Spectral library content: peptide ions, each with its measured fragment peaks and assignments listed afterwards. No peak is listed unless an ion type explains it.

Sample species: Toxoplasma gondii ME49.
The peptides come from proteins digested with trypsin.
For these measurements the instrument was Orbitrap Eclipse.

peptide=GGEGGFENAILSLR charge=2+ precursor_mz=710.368
102.055 14 imm E
115.050 10 b(2)+
120.081 33 imm F
175.119 27 y(1)+
187.071 27 internal-GE
244.093 13 b(3)+
288.203 13 y(2)+
375.236 47 y(3)+
488.319 54 y(4)+
601.404 35 y(5)+
672.442 34 y(6)+
701.360 26 p-H2O++
786.486 83 y(7)+
897.521 11 y(8)-H2O+
915.527 100 y(8)+
1062.594 47 y(9)+
1119.619 47 y(10)+
1176.644 66 y(11)+
Certainty: firm

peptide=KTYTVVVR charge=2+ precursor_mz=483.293
84.080 100 imm K-NH3
101.107 8 a(1)+
112.087 7 imm R-NH3
175.119 33 y(1)+
257.161 6 y(2)-NH3+
373.257 8 y(3)+
472.325 11 y(4)+
573.372 28 y(5)+
736.435 82 y(6)+
837.481 95 y(7)+
Certainty: firm

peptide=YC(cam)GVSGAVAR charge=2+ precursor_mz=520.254
133.043 2 imm C(cam)
136.075 60 imm Y
175.119 8 y(1)+
218.060 5 internal-C(cam)G
296.106 7 a(2)+
317.127 6 internal-C(cam)GV
324.101 17 b(2)+
381.123 12 b(3)+
429.721 2 y(9)-H2O++
438.722 7 y(9)++
473.284 11 y(5)+
560.316 52 y(6)+
659.384 10 y(7)+
716.405 100 y(8)+
876.436 18 y(9)+
Certainty: firm

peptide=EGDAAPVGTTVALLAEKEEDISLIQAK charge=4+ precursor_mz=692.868
129.101 38 y(1)-H2O+
147.112 39 y(1)+
218.149 29 y(2)+
284.088 42 b(3)-H2O+
314.171 100 internal-LAE
329.183 32 y(3)-NH3+
346.209 37 y(3)+
355.125 81 b(4)-H2O+
426.161 42 b(5)-H2O+
427.256 84 internal-LLAE
444.174 39 b(5)+
459.292 53 y(4)+
572.378 33 y(5)+
637.352 23 y(11)++
659.410 87 y(6)+
772.500 28 y(7)+
793.930 76 y(14)++
850.474 35 y(15)++
885.998 76 y(16)++
1065.090 23 y(20)++
1065.591 53 y(20)++ M+1
1145.609 33 y(10)+
Certainty: firm